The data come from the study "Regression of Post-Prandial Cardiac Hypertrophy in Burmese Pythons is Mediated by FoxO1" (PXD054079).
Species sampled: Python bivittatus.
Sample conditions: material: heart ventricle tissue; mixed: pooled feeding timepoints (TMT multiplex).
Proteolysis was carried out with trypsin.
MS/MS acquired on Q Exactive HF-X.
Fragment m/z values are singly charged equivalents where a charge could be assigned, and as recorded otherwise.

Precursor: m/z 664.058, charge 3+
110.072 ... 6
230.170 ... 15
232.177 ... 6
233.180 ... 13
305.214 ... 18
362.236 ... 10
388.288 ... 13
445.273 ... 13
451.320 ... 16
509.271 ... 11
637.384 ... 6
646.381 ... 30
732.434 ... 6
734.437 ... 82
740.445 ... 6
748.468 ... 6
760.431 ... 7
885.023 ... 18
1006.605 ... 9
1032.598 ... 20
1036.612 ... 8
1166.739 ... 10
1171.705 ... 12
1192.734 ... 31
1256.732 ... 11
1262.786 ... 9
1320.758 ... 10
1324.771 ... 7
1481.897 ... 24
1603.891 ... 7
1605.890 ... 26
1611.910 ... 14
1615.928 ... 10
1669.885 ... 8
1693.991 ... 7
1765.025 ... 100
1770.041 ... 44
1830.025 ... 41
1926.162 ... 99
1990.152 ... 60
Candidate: (+304.21)-GM(+15.99)PAFK(+304.21)PGEK(+304.21) (high, 99%)
PTMs: a TMTpro tag on the N-terminus, oxidation on M2, a TMTpro tag on K6 and a TMTpro tag on K10
Elemental formula: C72[13C]21H151N15[15N]6O23S
Bonds covered: 6 of 9
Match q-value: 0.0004
Protein match: Anamorsin (CIAPIN1, A0A9F2Q4E0)
Location: 287-296
Species: Python bivittatus
Residues whose order the peaks leave open: P3-F5, G8-E9
Fragment assignments: y1 at 451.320 | y3 at 637.384 | y4 at 734.437 | y5 at 1166.739 | y8 at 1481.897 | b1 at 362.236 | b2 at 509.271 | b6 at 1256.732 | y9-NH3 at 1611.910 | b2-CH4SO at 445.273 | b5-CH4SO at 760.431 | b6-CH4SO at 1192.734 | precursor at 1990.152 | int PAFK(+304.21) at 748.468 | tag ion at 305.214